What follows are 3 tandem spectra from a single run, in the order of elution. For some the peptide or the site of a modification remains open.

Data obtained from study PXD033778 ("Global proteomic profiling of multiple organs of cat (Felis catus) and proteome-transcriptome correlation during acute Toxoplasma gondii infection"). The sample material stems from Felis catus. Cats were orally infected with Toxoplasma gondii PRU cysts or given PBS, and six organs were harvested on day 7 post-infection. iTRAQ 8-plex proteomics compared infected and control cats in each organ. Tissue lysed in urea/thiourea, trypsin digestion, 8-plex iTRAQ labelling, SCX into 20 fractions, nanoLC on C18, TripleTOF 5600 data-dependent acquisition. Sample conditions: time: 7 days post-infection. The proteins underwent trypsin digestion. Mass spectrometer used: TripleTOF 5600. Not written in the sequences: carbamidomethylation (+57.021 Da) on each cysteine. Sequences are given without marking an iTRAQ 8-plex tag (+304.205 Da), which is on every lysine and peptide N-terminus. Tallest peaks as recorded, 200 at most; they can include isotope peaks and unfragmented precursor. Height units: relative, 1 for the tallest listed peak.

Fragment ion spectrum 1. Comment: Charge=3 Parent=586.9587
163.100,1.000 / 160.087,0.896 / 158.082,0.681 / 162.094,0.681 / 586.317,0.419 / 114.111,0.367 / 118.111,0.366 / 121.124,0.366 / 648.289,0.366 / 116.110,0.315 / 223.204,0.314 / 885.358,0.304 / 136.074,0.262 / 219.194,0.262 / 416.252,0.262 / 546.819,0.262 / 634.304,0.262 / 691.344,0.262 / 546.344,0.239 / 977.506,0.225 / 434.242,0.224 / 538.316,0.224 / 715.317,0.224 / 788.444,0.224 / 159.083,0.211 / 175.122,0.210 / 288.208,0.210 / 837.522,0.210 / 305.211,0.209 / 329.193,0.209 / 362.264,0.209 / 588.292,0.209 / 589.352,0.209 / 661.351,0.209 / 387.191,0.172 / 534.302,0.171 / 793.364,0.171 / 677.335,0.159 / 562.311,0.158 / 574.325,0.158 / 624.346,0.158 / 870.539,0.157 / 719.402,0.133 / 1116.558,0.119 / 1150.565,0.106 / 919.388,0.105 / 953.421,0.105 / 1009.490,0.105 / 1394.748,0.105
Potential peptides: no confident match
Measured neutral mass: 1757.854 Da

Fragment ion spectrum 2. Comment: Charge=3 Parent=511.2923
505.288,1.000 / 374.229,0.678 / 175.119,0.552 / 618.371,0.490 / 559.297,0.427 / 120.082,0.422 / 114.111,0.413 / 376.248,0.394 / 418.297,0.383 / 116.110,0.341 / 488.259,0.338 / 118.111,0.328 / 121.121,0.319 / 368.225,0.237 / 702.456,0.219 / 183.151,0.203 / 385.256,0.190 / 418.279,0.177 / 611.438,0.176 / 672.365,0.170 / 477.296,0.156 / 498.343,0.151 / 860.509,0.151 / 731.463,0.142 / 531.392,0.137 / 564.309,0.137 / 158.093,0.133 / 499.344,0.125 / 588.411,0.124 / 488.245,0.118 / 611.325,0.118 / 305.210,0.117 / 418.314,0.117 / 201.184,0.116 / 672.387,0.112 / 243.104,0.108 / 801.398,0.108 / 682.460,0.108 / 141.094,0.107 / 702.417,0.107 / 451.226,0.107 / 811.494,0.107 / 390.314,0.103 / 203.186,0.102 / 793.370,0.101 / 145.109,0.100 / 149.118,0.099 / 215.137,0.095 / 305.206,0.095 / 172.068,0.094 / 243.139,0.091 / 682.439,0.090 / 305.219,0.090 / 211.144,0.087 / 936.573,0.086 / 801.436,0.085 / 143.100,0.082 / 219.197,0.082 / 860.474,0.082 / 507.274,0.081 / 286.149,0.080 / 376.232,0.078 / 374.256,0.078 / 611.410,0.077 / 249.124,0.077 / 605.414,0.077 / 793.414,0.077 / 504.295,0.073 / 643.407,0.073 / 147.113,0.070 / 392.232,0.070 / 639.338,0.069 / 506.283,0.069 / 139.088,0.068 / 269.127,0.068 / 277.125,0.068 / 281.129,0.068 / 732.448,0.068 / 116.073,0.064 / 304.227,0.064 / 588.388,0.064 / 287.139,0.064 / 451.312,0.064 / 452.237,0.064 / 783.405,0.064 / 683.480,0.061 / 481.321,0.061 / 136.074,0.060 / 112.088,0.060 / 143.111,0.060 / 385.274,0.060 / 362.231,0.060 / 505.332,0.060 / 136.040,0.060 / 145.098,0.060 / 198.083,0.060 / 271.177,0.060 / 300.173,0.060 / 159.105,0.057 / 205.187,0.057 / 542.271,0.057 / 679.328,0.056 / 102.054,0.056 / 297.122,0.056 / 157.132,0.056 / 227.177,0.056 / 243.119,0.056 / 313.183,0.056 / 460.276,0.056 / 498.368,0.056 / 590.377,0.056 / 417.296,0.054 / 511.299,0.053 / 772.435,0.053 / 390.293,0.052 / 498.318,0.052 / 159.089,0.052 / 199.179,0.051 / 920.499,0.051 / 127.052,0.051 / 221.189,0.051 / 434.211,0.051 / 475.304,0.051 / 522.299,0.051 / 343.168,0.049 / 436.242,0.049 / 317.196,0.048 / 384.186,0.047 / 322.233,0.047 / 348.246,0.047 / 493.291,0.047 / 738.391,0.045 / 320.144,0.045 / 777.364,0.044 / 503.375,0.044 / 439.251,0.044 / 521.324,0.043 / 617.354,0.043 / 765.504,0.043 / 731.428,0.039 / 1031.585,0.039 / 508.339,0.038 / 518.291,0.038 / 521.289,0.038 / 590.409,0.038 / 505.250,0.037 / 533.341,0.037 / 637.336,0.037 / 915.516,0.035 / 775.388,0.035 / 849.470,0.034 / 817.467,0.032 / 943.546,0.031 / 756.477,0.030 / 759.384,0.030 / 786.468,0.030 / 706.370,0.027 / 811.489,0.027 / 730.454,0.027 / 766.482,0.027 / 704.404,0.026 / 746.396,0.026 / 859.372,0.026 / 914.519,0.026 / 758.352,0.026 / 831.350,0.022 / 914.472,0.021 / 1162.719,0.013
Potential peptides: not identified
Measured neutral mass: 1530.855 Da

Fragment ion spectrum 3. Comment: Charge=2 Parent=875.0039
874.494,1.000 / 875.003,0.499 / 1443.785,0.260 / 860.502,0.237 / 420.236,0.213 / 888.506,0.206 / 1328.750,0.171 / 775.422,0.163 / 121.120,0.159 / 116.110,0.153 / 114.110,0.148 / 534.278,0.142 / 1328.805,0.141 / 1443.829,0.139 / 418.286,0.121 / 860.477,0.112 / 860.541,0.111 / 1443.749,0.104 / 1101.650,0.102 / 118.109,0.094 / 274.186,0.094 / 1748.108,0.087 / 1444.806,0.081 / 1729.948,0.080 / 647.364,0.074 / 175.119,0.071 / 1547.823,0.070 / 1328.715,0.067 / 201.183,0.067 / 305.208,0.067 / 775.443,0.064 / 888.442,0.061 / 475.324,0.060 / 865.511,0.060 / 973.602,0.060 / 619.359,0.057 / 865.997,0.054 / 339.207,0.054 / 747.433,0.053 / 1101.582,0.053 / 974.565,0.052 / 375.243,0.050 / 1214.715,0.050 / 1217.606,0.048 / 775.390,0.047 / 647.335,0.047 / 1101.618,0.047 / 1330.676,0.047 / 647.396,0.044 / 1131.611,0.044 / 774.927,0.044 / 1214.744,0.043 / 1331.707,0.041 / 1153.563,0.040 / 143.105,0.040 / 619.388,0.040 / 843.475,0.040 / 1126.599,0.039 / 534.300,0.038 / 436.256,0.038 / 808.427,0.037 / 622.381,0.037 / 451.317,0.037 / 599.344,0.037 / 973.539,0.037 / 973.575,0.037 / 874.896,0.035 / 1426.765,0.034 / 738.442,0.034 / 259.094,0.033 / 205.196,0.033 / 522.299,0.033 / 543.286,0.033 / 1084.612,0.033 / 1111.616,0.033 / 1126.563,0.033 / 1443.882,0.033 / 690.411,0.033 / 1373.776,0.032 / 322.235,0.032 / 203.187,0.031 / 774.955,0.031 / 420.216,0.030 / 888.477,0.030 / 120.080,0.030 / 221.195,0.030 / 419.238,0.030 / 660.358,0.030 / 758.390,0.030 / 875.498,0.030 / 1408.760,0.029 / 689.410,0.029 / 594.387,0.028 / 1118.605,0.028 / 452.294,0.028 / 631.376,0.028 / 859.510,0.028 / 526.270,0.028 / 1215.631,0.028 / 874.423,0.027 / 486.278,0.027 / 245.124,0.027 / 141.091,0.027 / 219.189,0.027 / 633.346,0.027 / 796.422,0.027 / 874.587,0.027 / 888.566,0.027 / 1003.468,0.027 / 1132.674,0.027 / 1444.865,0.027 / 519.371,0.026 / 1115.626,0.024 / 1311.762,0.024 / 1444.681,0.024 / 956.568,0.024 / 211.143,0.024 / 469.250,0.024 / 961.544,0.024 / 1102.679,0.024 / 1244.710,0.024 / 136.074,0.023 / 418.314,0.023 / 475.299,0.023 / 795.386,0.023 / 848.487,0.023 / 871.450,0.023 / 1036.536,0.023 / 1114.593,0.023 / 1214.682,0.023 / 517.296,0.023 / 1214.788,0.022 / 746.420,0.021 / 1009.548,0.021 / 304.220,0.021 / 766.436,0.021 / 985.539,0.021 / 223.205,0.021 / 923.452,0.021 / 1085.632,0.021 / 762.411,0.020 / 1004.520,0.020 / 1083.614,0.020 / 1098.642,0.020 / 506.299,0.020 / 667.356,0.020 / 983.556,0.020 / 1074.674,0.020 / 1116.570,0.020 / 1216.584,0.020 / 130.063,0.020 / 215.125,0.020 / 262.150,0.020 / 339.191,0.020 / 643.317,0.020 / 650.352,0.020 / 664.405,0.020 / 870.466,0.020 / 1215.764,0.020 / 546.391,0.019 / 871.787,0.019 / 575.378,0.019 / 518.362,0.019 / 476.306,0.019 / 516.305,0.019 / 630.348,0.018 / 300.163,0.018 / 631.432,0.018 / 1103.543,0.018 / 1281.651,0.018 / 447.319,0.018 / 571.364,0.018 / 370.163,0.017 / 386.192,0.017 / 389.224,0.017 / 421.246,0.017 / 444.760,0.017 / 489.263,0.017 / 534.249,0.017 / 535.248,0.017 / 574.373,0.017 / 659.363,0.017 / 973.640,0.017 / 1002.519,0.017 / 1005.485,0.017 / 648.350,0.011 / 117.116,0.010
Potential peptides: no reliable match
Measured neutral mass: 1747.993 Da